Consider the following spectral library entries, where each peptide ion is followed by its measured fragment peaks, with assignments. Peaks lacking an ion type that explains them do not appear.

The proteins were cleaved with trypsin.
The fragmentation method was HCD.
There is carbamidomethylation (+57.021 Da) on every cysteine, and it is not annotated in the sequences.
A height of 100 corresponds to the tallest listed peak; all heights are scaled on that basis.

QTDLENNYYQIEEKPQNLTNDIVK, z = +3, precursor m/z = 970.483
<peaks>
202.1194 | 12 (a2)
212.1034 | 9 (b2-H2O)
230.1141 | 17 (b2)
243.1354 | 13 (int LE)
246.1825 | 27 (y2)
292.1284 | 14 (int YQ)
327.1307 | 15 (b3-H2O)
328.1153 | 11 (b3-NH3)
345.1440 | 18 (b3)
359.2673 | 9 (y3)
372.1761 | 9 (int IEE)
441.1965 | 20 (b4-NH3)
458.2269 | 9 (b4)
569.2593 | 9 (b5-H2O)
570.2419 | 9 (b5-NH3)
571.3200 | 15 (y10++)
635.3615 | 17 (y11++)
683.2947 | 10 (b6-H2O)
689.3832 | 16 (y6)
764.4070 | 14 (y13++)
764.9152 | 15 (y13++ isotope)
798.3293 | 16 (b7-NH3)
820.9448 | 21 (y14++)
876.4675 | 14 (y15-NH3++)
884.9886 | 14 (y15++)
916.5095 | 10 (y8)
960.4064 | 11 (b8-H2O)
961.4086 | 31 (b8-NH3)
964.4738 | 14 (parent-H2O+++)
964.8034 | 35 (parent-NH3+++)
966.5117 | 14 (y16++)
967.0132 | 24 (y16++ isotope)
1105.0721 | 11 (y18++)
1105.5651 | 23 (y18++ isotope)
1141.6206 | 100 (y10)
1153.5782 | 12 (y19-NH3++)
1162.0863 | 24 (y19++)
1218.5900 | 8 (b20++)
1226.6136 | 19 (y20++)
1251.5281 | 8 (b10-H2O)
1267.5676 | 10 (b21-NH3++)
1269.7118 | 9 (y11)
1364.6138 | 8 (b11-H2O)
1398.7548 | 11 (y12)
1527.8036 | 24 (y13)
1640.8964 | 9 (y14)
</peaks>
ID confidence: 0.99

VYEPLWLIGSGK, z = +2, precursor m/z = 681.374
<peaks>
147.1121 | 8 (y1)
159.0918 | 13 (immonium W)
183.1490 | 15 (int PL-CO)
211.1441 | 13 (int PL)
235.1435 | 100 (a2)
263.1389 | 55 (b2)
291.1652 | 6 (y3)
293.1125 | 11 (int YE)
348.1866 | 24 (y4)
392.1813 | 8 (b3)
397.2252 | 17 (int PLW)
461.2715 | 25 (y5)
485.7878 | 14 (y9++)
510.3046 | 21 (int PLWL)
574.3561 | 28 (y6)
760.4356 | 31 (y7)
873.5188 | 8 (y8)
970.5698 | 68 (y9)
1099.6064 | 18 (y10)
1245.6475 | 5 (y11-NH3)
</peaks>
ID confidence: 0.90